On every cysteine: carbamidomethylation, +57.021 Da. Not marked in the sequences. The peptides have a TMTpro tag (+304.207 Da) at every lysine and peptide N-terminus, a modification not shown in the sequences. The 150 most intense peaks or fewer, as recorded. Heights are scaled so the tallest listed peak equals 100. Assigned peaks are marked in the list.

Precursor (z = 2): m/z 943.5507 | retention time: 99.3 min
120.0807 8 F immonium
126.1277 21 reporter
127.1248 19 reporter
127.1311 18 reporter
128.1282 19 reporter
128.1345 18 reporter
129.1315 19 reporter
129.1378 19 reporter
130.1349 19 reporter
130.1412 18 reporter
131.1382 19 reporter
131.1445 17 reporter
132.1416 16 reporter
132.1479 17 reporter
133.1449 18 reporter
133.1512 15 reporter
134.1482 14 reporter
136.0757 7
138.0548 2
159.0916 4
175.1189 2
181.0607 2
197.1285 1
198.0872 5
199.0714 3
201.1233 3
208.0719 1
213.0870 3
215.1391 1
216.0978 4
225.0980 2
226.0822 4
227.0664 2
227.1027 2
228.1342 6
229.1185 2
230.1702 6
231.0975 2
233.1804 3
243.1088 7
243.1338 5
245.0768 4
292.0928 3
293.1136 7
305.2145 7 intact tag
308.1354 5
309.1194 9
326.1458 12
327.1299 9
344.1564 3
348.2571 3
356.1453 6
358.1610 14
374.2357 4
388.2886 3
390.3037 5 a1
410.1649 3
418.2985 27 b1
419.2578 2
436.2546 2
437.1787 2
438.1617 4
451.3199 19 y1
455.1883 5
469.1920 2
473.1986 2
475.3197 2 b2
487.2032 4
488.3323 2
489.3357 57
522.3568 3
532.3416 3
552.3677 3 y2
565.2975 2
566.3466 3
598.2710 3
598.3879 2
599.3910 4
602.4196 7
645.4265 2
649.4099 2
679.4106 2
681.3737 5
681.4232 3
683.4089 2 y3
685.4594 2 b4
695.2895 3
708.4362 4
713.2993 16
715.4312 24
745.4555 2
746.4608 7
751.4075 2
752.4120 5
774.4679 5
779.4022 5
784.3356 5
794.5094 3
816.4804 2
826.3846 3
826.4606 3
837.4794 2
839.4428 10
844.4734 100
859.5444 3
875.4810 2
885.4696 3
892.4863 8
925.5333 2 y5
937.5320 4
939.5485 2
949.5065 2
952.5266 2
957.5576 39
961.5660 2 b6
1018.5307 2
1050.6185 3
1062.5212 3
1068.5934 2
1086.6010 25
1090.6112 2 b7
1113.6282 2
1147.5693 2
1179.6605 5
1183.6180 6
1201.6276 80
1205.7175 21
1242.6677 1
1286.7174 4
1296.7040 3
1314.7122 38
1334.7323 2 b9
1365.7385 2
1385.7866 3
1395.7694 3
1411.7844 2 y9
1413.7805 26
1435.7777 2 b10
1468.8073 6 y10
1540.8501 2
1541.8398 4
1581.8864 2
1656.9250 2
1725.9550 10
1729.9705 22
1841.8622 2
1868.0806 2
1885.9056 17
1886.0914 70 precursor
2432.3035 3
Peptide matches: {"IGPLFEELMTK": "almost certain, 99%"}
Chemical formula: C75[13C]14H146N14[15N]4O23S; Calculated monoisotopic mass: 1885.0880 Da; Explained intensity: 35%; Bonds covered: 8 of 10; Protein match: Similar to human chromosome 8 open reading frame 34 (C5h8orf34, D3ZPH6); Measured neutral mass: 1885.087 Da

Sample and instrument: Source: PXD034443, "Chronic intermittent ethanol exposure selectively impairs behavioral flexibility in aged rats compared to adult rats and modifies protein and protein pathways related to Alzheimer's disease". The material is from Rattus norvegicus. Conditions of this sample: material: hippocampus; time: young adult (8 weeks old at start); tmt mix: ethanol gavage and water gavage rats; fraction: 15. Protease used: trypsin. The experiment used Q Exactive HF as its mass spectrometer.